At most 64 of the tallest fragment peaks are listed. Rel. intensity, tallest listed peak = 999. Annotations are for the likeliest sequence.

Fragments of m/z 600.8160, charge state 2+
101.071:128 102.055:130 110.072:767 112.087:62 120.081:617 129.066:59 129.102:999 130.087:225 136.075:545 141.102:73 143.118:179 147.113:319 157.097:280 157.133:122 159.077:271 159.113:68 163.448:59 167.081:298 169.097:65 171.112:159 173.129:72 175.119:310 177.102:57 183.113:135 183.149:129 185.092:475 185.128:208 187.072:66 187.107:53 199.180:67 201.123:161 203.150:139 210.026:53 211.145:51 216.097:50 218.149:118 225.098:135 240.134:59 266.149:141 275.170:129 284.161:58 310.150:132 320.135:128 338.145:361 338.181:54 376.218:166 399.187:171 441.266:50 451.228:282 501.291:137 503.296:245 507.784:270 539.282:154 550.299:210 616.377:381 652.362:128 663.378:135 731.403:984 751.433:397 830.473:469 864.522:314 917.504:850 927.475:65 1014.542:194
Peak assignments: 112.087 (imm R-NH3), 159.077 (a2), 175.119 (y1), 187.072 (b2), 266.149 (internal-PSV-H2O), 284.161 (internal-PSV), 399.187 (internal-PSVD), 503.296 (y4), 507.784 (y9 2+), 616.377 (y5), 731.403 (y6), 830.473 (y7), 917.504 (y8)
Candidate: DAPSVDITNIR (prob. 99%)
Theoretical neutral mass: 1199.6146 Da | Error: +2.4 ppm | Explained intensity: 30% | Cleavages seen: 7 of 10 | Peptide ends: one end was not made by the enzyme | Stretches of unproven order: D1-A2, T8-I10

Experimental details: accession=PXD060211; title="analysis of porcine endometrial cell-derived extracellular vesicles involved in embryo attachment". This sample is of Sus scrofa domesticus origin. Sample details: strain: primary endometrial cells; material: extracellular vesicles from cell culture medium; medium: DMEM without fetal bovine serum. The enzyme used for digestion was trypsin. For these measurements the instrument was Q Exactive.